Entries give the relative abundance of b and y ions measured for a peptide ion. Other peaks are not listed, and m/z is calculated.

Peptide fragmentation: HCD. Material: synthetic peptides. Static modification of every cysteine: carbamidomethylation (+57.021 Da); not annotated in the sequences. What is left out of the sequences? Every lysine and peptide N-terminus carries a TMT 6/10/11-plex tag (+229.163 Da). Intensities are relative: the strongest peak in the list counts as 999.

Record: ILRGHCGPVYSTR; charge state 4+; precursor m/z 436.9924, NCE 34
722.383:40 [y6]
625.330:110 [y5]
610.350:130 [b9^2]
560.816:70 [b8^2]
526.262:519 [y4]
512.290:999 [b7^2]
483.779:110 [b6^2]
403.764:220 [b5^2]
374.213:10 [b8^3]
363.199:310 [y3]
361.695:20 [y6^2]
341.862:170 [b7^3]
335.234:10 [b4^2]
322.855:80 [b6^3]
276.167:70 [y2]
269.511:30 [b5^3]
263.635:20 [y4^2]
175.119:110 [y1]

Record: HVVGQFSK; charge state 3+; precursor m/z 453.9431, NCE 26
795.456:220 [y5]
750.446:310 [b5]
738.435:60 [y4]
622.387:240 [b4]
610.376:679 [y3]
565.366:350 [b3]
466.298:549 [b2]
463.308:999 [y2]
449.261:130 [b6^2]
398.232:40 [y5^2]
376.276:380 [y1]
375.727:539 [b5^2]
367.229:290 [b1]
311.697:90 [b4^2]
305.692:100 [y3^2]
283.187:230 [b3^2]
233.652:90 [b2^2]
232.158:40 [y2^2]
184.118:20 [b1^2]

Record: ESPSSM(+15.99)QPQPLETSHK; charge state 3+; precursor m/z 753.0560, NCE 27
1217.567:222 [b9]
1040.594:666 [y7]
992.456:555 [b7]
864.397:222 [b6]
830.457:222 [y5]
717.362:111 [b5]
701.414:333 [y4]
633.356:666 [y9^2]
630.330:111 [b4]
600.367:222 [y3]
520.801:999 [y7^2]
513.335:222 [y2]
376.276:111 [y1]

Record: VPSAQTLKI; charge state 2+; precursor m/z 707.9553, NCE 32
1086.672:629 [y8]
989.619:20 [y7]
926.551:20 [b7]
902.587:30 [y6]
831.550:30 [y5]
813.467:20 [b6]
712.419:30 [b5]
703.492:70 [y4]
642.408:140 [b8^2]
602.444:40 [y3]
584.361:20 [b4]
543.840:130 [y8^2]
513.323:20 [b3]
489.360:90 [y2]
329.239:999 [b1]

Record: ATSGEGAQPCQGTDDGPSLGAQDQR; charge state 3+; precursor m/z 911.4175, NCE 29
1801.777:76 [y17]
1761.755:25 [b16]
1704.724:25 [y16]
1544.694:38 [y15]
1416.635:139 [y14]
1373.632:13 [b12]
1359.614:51 [y13]
1316.610:63 [b11]
1258.566:89 [y12]
1188.552:51 [b10]
1143.539:114 [y11]
1028.512:329 [y10]
971.490:139 [y9]
931.468:999 [b8]
901.392:202 [y17^2]
874.438:51 [y8]
803.410:341 [b7]
787.406:89 [y7]
732.373:228 [b6]
675.351:177 [b5]
674.322:392 [y6]
617.300:63 [y5]
546.263:51 [y4]
514.760:13 [y10^2]
489.287:38 [b3]
486.249:38 [y9^2]
418.204:63 [y3]
402.255:38 [b2]
303.178:240 [y2]
301.207:25 [b1]
175.119:76 [y1]

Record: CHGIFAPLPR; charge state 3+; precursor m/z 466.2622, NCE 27
915.471:30 [b6]
870.520:40 [y8]
844.434:30 [b5]
813.498:40 [y7]
700.414:609 [y6]
697.365:140 [b4]
584.281:320 [b3]
553.346:330 [y5]
527.260:100 [b2]
506.765:10 [b7^2]
482.309:849 [y4]
458.239:210 [b6^2]
422.720:519 [b5^2]
390.201:30 [b1]
385.256:40 [y3]
350.711:20 [y6^2]
349.186:669 [b4^2]
292.644:999 [b3^2]
277.176:40 [y5^2]
272.172:70 [y2]
264.134:210 [b2^2]
241.658:220 [y4^2]
175.119:30 [y1]

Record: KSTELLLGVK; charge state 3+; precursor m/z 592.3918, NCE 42
1300.824:10 [b8]
1243.803:20 [b7]
1188.740:10 [y9]
1130.719:40 [b6]
1017.634:80 [b5]
904.550:110 [b4]
871.618:40 [y6]
775.508:10 [b3]
758.534:100 [y5]
674.460:10 [b2]
650.916:80 [b8^2]
645.450:300 [y4]
622.405:70 [b7^2]
587.428:40 [b1]
565.863:320 [b6^2]
532.366:529 [y3]
509.321:619 [b5^2]
475.344:110 [y2]
452.779:999 [b4^2]
388.258:90 [b3^2]
376.276:310 [y1]
337.734:30 [b2^2]
294.218:30 [b1^2]

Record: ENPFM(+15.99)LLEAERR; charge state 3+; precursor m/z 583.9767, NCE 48
864.412:10 [b5]
773.426:20 [y6]
717.377:110 [b4]
660.342:20 [y5]
570.308:60 [b3]
531.300:30 [y4]
473.256:999 [b2]
443.759:20 [y7^2]
387.217:10 [y6^2]
359.213:210 [b1]
331.220:120 [y2]
330.675:10 [y5^2]
266.154:60 [y4^2]
175.119:320 [y1]
166.114:120 [y2^2]

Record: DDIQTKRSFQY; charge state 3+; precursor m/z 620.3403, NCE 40
802.414:50 [b5]
775.441:40 [b9^2]
757.912:140 [y10^2]
701.367:180 [b4]
700.398:280 [y9^2]
658.390:20 [b7^2]
643.856:60 [y8^2]
580.340:180 [b6^2]
579.827:90 [y7^2]
573.308:300 [b3]
529.303:30 [y6^2]
460.224:999 [b2]
345.197:290 [b1]
310.140:30 [y2]
182.081:90 [y1]

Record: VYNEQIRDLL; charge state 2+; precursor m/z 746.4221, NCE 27
1163.605:280 [y9]
1000.542:80 [y8]
976.530:90 [b6]
863.446:200 [b5]
757.457:190 [y6]
735.387:210 [b4]
680.875:470 [b9^2]
629.398:30 [y5]
624.333:999 [b8^2]
606.345:70 [b3]
566.819:270 [b7^2]
516.314:90 [y4]
492.302:130 [b2]
329.239:519 [b1]
245.186:50 [y2]

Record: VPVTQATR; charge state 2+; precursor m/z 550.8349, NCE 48
772.431:519 [y7]
675.378:80 [y6]
626.407:110 [b4]
576.310:130 [y5]
525.360:290 [b3]
475.262:80 [y4]
426.291:80 [b2]
347.204:90 [y3]
329.239:999 [b1]
276.167:110 [y2]
175.119:779 [y1]